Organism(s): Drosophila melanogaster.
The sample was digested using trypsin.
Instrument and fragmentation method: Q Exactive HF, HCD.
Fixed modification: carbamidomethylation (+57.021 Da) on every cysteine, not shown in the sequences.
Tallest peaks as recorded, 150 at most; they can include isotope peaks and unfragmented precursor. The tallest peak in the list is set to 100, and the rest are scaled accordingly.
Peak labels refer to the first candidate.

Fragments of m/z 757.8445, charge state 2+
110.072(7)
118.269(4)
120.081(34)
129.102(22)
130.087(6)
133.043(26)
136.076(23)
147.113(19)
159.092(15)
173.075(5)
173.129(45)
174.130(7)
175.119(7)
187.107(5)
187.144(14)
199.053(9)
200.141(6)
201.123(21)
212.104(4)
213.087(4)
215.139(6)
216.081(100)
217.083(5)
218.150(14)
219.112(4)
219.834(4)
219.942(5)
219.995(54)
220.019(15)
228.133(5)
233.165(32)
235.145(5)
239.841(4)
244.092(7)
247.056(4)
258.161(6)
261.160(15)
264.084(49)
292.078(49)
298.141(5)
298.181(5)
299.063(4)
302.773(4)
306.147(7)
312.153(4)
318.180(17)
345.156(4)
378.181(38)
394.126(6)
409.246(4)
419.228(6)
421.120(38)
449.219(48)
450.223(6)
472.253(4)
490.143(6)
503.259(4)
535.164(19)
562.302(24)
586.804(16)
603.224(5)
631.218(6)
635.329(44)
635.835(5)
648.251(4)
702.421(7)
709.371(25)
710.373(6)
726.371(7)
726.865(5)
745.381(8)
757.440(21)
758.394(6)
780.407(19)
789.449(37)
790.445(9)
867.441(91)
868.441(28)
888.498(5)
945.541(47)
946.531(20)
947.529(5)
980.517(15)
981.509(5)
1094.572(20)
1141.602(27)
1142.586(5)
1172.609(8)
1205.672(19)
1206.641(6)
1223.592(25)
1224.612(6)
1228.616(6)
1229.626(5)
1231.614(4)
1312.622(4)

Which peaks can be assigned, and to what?
120.081 [imm F] | 129.102 [y(1)-H2O] | 130.087 [y(1)-NH3] | 133.043 [a(1)] | 147.113 [y(1)] | 200.141 [y(2)-H2O] | 201.123 [y(2)-NH3] | 218.150 [y(2)] | 219.112 [internal-AF] | 228.133 [internal-NI] | 233.165 [internal-FL-CO] | 244.092 [internal-EN] | 261.160 [internal-FL] | 264.084 [a(2)] | 292.078 [b(2)] | 306.147 [internal-SAF] | 378.181 [y(3)] | 419.228 [internal-ISAF] | 421.120 [b(3)] | 449.219 [y(4)] | 450.223 [y(4) iso1] | 535.164 [b(4)] | 562.302 [y(5)] | 631.218 [b(5)-NH3] | 648.251 [b(5)] | 709.371 [y(6)] | 710.373 [y(6) iso1] | 780.407 [y(7)] | 867.441 [y(8)] | 868.441 [y(8) iso1] | 980.517 [y(9)] | 1094.572 [y(10)]

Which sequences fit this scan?
#1 CMENISAFLACAK: confident